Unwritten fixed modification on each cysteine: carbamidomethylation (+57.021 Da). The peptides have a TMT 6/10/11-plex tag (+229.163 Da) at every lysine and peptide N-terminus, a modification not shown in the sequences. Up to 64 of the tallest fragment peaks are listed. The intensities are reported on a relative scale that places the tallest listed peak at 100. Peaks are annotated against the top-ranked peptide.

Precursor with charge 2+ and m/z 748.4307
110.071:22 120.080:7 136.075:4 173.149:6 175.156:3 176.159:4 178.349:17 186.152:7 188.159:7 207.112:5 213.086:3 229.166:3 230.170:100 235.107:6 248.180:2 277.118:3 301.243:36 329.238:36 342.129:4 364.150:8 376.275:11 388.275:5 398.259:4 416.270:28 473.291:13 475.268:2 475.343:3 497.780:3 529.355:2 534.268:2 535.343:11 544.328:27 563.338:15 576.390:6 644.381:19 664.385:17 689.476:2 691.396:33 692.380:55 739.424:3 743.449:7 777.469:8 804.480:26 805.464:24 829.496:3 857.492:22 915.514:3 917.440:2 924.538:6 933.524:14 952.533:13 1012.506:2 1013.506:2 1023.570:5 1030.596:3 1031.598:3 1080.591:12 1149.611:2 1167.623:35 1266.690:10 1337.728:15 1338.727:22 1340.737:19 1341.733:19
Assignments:
| m/z | ion |
|---|---|
| 376.275 | y1 |
| 473.291 | y2 |
| 544.328 | y3 |
| 691.396 | y4 |
| 804.480 | y5 |
| 933.524 | y6 |
| 1080.591 | y7 |
| 1167.623 | y8 |
| 329.238 | b1 |
| 416.270 | b2 |
| 563.338 | b3 |
| 692.380 | b4 |
| 805.464 | b5 |
| 952.533 | b6 |
| 1023.570 | b7 |
| 915.514 | y6-H2O |
| 1149.611 | y8-H2O |
| 398.259 | b2-H2O |
| 301.243 | a1 |
| 388.275 | a2 |
| 535.343 | a3 |
| 664.385 | a4 |
| 777.469 | a5 |
| 924.538 | a6 |
| 739.424 | p-H2O(2+) |
| 207.112 | int SF-CO |
| 235.107 | int SF |
| 277.118 | int FE |
| 364.150 | int SFE |
| 120.080 | imm F |
| 230.170 | intact tag |
Top candidate: VSFELFAD[Dehydrated]K
Est. probability: 0.90
Mods: dehydration on D8
Monoisotopic mass: 1494.8488 Da
Intensity explained: 70%
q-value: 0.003
Measured neutral mass: 1494.847 Da
Order not fixed by the main ion series: none

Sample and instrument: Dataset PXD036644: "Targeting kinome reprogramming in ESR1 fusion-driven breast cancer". Species listed for the study: Homo sapiens and Mus musculus. Sample conditions: material: patient-derived xenograft tumor; clinical group: ER-positive breast cancer; fraction: 04. Digestion protease: trypsin. Instrument = LTQ Orbitrap; fragmentation = HCD.